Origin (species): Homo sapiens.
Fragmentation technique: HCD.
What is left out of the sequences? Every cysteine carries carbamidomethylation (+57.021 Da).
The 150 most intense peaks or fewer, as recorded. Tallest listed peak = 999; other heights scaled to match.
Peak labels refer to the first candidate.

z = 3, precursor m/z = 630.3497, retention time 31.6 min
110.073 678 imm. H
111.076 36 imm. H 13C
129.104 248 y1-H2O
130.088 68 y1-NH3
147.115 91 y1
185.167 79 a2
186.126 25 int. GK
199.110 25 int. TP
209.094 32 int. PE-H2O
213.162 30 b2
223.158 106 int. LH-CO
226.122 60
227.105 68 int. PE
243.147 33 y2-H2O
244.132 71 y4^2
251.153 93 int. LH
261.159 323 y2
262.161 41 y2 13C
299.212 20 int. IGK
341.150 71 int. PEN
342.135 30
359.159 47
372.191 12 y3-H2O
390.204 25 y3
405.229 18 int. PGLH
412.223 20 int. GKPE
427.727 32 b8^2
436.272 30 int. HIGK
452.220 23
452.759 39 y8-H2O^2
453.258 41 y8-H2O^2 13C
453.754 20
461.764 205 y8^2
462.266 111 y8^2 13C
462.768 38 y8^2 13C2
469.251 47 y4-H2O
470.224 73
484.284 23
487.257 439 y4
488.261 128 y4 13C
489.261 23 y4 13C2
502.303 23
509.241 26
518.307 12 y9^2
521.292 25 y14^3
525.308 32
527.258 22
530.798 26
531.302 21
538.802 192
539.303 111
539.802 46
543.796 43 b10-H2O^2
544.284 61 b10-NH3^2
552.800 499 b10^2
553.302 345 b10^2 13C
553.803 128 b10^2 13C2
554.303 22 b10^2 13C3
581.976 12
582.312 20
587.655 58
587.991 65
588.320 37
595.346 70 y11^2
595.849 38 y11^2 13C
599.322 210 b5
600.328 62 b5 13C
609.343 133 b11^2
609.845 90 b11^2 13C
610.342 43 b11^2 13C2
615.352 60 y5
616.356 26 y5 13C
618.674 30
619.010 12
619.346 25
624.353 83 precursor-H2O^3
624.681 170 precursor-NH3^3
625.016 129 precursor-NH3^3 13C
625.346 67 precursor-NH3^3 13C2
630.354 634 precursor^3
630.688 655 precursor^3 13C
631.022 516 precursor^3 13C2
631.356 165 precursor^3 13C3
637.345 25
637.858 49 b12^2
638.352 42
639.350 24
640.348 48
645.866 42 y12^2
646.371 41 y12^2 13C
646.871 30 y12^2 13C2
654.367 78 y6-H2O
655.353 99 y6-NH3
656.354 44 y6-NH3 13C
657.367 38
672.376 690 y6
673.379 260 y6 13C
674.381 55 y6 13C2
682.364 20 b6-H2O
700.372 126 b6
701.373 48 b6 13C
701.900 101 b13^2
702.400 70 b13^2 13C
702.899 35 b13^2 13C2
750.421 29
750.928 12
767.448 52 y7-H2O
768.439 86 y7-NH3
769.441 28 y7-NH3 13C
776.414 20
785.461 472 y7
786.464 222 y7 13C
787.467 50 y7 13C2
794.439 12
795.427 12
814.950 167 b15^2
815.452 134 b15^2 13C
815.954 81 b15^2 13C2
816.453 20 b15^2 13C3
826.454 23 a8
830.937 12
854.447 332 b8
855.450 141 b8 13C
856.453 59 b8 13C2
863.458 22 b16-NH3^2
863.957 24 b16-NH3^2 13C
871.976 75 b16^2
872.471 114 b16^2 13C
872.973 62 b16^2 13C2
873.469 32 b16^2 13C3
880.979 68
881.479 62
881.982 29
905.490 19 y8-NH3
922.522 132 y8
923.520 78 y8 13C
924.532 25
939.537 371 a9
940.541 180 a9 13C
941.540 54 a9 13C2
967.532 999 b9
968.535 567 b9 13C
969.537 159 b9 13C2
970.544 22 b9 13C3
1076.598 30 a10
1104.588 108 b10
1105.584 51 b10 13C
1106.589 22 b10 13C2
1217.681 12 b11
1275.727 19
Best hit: LVDRDTPGLHIGKPENK [99%]
Modified residues: none
Elemental formula: C82H137N25O26
Precursor error: +5.6 ppm
Bond coverage: 13 of 16
Protein: Short/branched chain specific acyl-CoA dehydrogenase, mitochondrial (ACADSB, P45954)
Protein positions: 236-252
Species: Homo sapiens
Order not shown by the fragments: L1-V2, R4-D5, P7-G8